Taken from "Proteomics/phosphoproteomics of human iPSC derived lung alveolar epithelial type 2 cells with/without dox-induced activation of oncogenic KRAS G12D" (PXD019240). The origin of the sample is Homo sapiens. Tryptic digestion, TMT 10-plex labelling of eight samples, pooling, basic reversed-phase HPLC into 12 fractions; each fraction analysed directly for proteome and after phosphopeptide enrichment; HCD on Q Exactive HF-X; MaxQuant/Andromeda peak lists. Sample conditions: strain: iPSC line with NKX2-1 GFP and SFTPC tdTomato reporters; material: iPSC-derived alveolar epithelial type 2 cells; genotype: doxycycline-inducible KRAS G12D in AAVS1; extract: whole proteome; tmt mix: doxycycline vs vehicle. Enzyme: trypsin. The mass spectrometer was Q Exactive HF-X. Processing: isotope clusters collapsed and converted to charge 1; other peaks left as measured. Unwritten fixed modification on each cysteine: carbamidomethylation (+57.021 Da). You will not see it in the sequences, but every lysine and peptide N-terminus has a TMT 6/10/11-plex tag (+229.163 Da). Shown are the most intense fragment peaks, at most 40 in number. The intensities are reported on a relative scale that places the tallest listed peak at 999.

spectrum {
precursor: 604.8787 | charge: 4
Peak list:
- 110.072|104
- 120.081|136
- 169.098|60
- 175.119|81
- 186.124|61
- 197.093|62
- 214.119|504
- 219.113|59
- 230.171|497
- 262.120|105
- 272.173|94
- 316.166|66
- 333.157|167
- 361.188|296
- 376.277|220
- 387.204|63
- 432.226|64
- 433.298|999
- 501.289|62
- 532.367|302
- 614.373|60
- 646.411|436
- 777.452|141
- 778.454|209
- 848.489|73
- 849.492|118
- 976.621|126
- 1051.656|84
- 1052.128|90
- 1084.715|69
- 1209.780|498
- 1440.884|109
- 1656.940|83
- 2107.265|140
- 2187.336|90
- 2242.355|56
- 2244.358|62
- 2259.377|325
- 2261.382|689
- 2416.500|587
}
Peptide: EAALIKLQDENKK, fairly confident, 90%
Chemical formula: C97[13C]16H194N22[15N]4O30; Theoretical neutral mass: 2415.4872 Da; Bond coverage: 5 of 12; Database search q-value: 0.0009; From protein: Thyroid receptor-interacting protein 11 (TRIP11, Q15643); Protein positions: 1130-1142; Measured neutral mass: 2415.486 Da
Peak annotations:
m/z 230.17: cleaved tag
m/z 376.28: y_1
m/z 501.29: b_3
m/z 614.37: b_4
m/z 976.62: y_4
m/z 1084.72: b_6
m/z 1440.88: b_9
m/z 2416.50: parent